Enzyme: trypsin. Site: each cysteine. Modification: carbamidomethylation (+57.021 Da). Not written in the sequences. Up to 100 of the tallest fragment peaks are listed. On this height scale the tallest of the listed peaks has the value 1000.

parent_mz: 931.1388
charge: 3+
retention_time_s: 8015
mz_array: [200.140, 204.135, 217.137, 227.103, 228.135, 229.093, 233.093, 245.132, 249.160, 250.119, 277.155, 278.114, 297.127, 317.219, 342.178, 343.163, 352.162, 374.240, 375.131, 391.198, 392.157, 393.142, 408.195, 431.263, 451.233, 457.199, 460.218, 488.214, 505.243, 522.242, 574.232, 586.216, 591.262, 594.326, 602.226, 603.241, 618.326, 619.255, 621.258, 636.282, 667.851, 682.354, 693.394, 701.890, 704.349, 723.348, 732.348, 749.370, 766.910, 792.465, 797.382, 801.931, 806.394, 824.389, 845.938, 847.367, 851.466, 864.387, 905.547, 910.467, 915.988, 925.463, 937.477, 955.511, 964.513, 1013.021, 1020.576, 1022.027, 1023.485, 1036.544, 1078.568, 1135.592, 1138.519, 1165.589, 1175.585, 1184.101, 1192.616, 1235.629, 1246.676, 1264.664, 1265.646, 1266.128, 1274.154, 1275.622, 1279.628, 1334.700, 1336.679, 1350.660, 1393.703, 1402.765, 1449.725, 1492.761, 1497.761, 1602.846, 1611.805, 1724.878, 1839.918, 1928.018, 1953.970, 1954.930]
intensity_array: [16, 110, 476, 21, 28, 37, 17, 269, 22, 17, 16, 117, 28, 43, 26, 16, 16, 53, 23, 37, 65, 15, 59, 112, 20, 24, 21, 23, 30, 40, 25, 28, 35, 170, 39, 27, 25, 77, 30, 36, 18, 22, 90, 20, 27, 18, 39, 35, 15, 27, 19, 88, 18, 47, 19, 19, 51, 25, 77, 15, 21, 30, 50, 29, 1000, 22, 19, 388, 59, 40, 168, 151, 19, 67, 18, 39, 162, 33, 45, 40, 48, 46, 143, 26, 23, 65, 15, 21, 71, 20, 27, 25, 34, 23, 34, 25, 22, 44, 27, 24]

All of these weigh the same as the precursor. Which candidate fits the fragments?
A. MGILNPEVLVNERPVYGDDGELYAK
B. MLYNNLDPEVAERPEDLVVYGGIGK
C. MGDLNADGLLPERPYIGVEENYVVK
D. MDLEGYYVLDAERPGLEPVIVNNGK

Candidate B.

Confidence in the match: 99%
Peak identities:
204.135 y2+
317.219 y3+
374.240 y4+
431.263 y5+
594.326 y6+
693.394 y7+
792.465 y8+
905.547 y9+
1020.576 y10+
1246.676 y12+
1402.765 y13+
701.890 y13++
1602.846 y15+
801.931 y15++
851.466 y16++
915.988 y17++
1928.018 y18+
964.513 y18++
1022.027 y19++
1078.568 y20++
1135.592 y21++
1192.616 y22++
1274.154 y23++
245.132 b2+
408.195 b3+
522.242 b4+
636.282 b5+
749.370 b6+
864.387 b7+
955.511 y18-H2O++
1013.021 y19-H2O++
1184.101 y22-NH3++
619.255 b5-NH3+
732.348 b6-NH3+
847.367 b7-NH3+
217.137 a2+
925.463 parent-NH3+++
200.140 NL-CO internal
227.103 PE internal
228.135 NL internal
229.093 NN internal
249.160 LY-CO internal
250.119 YN-CO internal
277.155 LY internal
278.114 YN internal
342.178 NNL internal
343.163 NLD internal
391.198 LYN internal
392.157 YNN internal
505.243 LYNN internal
682.354 PEVAER internal
Probably mixed in: GNPTVEVEVLTESGAFGR (2+), giving y7+ 723.348, y8+ 824.389, y9+ 937.477, y10+ 1036.544, y11+ 1165.589, y12+ 1264.664, y13+ 1393.703, y14+ 1492.761